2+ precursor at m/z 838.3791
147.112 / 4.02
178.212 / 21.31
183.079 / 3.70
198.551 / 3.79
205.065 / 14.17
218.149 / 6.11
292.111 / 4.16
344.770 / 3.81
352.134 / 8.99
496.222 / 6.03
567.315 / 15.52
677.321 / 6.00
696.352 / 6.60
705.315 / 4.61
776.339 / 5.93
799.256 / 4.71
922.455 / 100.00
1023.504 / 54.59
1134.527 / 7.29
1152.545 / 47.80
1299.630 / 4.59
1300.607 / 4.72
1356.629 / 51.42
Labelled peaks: no assignments
Possible sequences: none found

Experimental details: The study covers Spodoptera frugiperda and Trichoplusia ni. Sample details: strain: High Five; material: cells; extract: tryptic peptides, high pH reversed-phase prefractionated; method: MaxQuant Andromeda peak list, HCD FTMS. Enzymatic digestion was performed using trypsin. Fragment peaks have been charge-reduced to 1+ wherever their charge could be determined.